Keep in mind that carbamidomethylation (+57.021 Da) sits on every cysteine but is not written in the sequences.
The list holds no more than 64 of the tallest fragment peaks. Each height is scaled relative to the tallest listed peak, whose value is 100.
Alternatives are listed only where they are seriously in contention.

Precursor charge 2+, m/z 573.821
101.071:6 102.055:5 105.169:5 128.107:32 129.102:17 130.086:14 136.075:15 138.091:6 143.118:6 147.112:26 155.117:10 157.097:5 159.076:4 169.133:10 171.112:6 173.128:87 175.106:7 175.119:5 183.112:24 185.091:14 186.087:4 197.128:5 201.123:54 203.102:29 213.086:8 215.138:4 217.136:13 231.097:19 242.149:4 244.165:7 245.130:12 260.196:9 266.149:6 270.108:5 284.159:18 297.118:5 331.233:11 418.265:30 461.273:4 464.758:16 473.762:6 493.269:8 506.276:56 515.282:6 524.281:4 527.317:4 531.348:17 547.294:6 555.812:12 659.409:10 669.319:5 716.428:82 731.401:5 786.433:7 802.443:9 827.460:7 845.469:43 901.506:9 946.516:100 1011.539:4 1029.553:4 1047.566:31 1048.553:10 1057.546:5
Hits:
  VTTEGQLSALK (prob. 0.99)
Molecular formula: C49H87N13O18
Calculated mass: 1145.6292 Da
Bond coverage: 10 of 10
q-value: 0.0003
Protein match: Uncharacterized protein (AXG93_2024s1060, A0A176VJA8)
Residues: 156-166
Species: Marchantia polymorpha
Measured neutral mass: 1145.627 Da
Residues whose order the peaks leave open: none
Peak identities:
101.071 6 immonium Q
102.055 5 immonium E
105.169 5 ?
128.107 32 ?
129.102 17 y1-H2O
130.086 14 y1-NH3
136.075 15 ?
138.091 6 ?
143.118 6 ?
147.112 26 y1
155.117 10 ?
157.097 5 ?
159.076 4 SA internal
169.133 10 ?
171.112 6 ?
173.128 87 a2
175.106 7 TT-CO internal
175.119 5 ?
183.112 24 b2-H2O
185.091 14 TT-H2O internal
186.087 4 GQ internal
197.128 5 ?
201.123 54 b2
203.102 29 TT internal
213.086 8 TE-H2O internal
215.138 4 ?
217.136 13 ?
231.097 19 TE internal
242.149 4 QL internal
244.165 7 ?
245.130 12 ?
260.196 9 y2
266.149 6 ?
270.108 5 ?
284.159 18 b3-H2O
297.118 5 ?
331.233 11 y3
418.265 30 y4
461.273 4 ?
464.758 16 y9-H2O^2
473.762 6 y9^2
493.269 8 ?
506.276 56 ?
515.282 6 y10-H2O^2
524.281 4 y10^2
527.317 4 ?
531.348 17 y5
547.294 6 ?
555.812 12 ?
659.409 10 y6
669.319 5 ?
716.428 82 y7
731.401 5 ?
786.433 7 ?
802.443 9 ?
827.460 7 y8-H2O
845.469 43 y8
901.506 9 ?
946.516 100 y9
1011.539 4 ?
1029.553 4 y10-H2O
1047.566 31 y10
1048.553 10 ?
1057.546 5 ?
Likely co-fragmented peptide: IMVAAAQSNLK, charge 2, m/z 573.32; its peaks: b2 245.130, y4 461.273, y7 731.401, y8 802.443, y9 901.506

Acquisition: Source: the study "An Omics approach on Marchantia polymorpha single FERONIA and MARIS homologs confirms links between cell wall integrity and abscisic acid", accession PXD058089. Sample source (organism): Marchantia polymorpha. Sample details: run type: fraction series; material: thallus with rhizoids; pooled conditions: Tak-1, Tak-2, Mpfer-1, Mpmri-1; extract: strong cation exchange fractionation; fraction: SCX fraction 5. The digesting enzyme was trypsin. Fragmentation: HCD; instrument: Q Exactive Plus.